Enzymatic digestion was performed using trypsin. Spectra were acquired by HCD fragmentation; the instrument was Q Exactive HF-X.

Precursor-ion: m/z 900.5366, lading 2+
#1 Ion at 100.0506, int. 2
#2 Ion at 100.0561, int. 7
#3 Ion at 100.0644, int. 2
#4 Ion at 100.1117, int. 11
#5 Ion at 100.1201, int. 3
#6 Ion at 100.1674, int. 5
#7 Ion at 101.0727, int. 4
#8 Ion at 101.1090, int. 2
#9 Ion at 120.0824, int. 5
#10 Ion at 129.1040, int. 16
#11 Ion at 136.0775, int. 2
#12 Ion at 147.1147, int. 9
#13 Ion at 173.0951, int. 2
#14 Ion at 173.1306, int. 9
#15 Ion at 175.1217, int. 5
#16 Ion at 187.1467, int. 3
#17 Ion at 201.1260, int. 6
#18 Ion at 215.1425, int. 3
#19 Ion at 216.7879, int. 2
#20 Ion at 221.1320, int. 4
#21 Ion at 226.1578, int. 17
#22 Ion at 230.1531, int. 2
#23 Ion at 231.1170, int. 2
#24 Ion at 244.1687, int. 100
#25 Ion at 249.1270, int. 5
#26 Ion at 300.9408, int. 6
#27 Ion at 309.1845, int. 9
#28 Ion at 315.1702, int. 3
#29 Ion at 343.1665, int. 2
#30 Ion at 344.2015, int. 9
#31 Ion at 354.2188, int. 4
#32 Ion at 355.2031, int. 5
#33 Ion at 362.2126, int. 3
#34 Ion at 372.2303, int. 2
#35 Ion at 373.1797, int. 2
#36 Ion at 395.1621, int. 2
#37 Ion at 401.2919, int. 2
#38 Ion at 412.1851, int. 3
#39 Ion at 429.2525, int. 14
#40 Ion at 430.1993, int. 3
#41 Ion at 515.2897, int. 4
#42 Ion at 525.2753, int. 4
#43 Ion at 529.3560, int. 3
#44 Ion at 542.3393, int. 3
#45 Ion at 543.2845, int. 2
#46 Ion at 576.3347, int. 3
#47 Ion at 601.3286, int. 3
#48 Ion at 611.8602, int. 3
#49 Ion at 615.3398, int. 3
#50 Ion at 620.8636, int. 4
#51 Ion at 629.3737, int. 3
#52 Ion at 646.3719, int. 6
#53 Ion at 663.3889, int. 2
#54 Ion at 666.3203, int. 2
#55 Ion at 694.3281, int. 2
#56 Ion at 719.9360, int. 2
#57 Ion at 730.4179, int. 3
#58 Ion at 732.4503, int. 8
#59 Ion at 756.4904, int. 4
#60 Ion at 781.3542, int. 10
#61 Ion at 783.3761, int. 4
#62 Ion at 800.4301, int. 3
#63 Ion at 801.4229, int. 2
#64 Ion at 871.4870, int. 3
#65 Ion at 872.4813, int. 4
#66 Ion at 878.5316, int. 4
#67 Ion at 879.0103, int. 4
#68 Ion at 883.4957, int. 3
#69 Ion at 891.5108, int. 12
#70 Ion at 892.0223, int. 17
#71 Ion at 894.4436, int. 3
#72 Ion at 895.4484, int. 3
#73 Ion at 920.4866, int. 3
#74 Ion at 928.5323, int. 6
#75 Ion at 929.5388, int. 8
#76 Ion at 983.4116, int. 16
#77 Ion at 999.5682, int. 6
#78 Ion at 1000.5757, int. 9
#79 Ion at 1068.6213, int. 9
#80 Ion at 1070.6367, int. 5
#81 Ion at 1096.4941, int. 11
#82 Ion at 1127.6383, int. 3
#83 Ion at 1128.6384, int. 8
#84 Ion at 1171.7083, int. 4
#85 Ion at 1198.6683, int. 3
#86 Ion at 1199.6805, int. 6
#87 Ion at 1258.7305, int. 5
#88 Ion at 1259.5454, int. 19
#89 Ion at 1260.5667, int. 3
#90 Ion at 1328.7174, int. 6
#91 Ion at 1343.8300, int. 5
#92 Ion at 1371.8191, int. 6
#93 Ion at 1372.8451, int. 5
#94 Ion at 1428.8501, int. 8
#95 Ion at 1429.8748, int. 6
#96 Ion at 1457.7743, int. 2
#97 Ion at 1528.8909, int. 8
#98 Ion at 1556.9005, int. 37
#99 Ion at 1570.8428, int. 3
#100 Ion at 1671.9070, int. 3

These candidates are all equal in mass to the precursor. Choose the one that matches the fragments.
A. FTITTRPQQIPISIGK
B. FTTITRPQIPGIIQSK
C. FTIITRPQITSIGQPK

Answer: C, FTIITRPQITSIGQPK. Matched fragment ions of the b and y series: 4 for A, 4 for B and 16 for C.

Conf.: confident, 99%
Annotated peaks:
  101.0727 imm Q
  101.1090 imm K
  120.0824 imm F
  129.1040 y1-H2O
  147.1147 y1
  173.1306 SI-CO internal
  187.1467 TI-CO internal
  201.1260 SI internal
  215.1425 TI internal
  221.1320 a2
  226.1578 y2-H2O
  231.1170 b2-H2O
  244.1687 y2
  249.1270 b2
  344.2015 b3-H2O
  354.2188 y3-H2O
  355.2031 y3-NH3
  362.2126 b3
  372.2303 y3
  429.2525 y4
  542.3393 y5
  620.8636 b11-H2O^2
  629.3737 y6
  663.3889 y12^2
  719.9360 y13^2
  730.4179 y7
  732.4503 b6
  892.0223 precursor-NH3^2
  1068.6213 y10
  1171.7083 b10
  1258.7305 b11
  1343.8300 a12
  1371.8191 b12
  1428.8501 b13
  1556.9005 b14
Further peaks fit a co-eluting peptide: KTLEEAQAGDNIGALLR (2+, m/z 899.99): y1 175.1217, b2 230.1531, y3 401.2919, y5 529.3560, b5 601.3286, b7 800.4301, y9 928.5323, y10 999.5682, y11 1127.6383, y12 1198.6683